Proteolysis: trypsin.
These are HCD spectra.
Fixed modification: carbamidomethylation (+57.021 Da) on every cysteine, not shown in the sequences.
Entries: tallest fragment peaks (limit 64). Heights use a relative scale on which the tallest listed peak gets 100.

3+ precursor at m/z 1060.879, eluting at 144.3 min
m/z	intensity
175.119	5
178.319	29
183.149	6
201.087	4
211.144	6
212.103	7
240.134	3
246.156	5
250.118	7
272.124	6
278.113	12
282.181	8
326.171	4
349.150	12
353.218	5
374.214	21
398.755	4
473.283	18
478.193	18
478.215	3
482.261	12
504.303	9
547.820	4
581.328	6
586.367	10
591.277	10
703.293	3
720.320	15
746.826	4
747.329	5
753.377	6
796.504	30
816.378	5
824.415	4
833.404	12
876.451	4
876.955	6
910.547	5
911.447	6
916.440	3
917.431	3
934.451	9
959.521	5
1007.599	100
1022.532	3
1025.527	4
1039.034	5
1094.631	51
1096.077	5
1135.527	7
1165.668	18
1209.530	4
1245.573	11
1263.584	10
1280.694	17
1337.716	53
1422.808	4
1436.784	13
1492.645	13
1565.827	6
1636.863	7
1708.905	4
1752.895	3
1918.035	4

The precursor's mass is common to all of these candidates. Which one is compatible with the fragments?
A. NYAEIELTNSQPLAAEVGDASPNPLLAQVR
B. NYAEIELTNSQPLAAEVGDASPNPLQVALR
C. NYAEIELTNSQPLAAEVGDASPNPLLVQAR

Answer: C

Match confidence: 0.99
Peaks accounted for: [(175.119, "y1"), (183.149, "internal-PL-CO"), (201.087, "internal-AE"), (211.144, "internal-PL"), (212.103, "internal-PN"), (246.156, "y2"), (250.118, "a2"), (272.124, "internal-AAE"), (278.113, "b2"), (282.181, "internal-PLA"), (349.150, "b3"), (353.218, "internal-PLAA"), (374.214, "y3"), (398.755, "y7 2+"), (473.283, "y4"), (478.193, "b4"), (482.261, "internal-PLAAE"), (504.303, "y9 2+"), (547.820, "y10 2+"), (581.328, "internal-PLAAEV"), (586.367, "y5"), (591.277, "b5"), (703.293, "b6-NH3"), (720.320, "b6"), (796.504, "y7"), (816.378, "b7-NH3"), (833.404, "b7"), (910.547, "y8"), (916.440, "b8-H2O"), (917.431, "b8-NH3"), (934.451, "b8"), (959.521, "y19 2+"), (1007.599, "y9"), (1094.631, "y10"), (1135.527, "b10"), (1165.668, "y11"), (1245.573, "b11-H2O"), (1263.584, "b11"), (1280.694, "y12"), (1337.716, "y13"), (1436.784, "y14"), (1565.827, "y15"), (1636.863, "y16"), (1918.035, "y19")]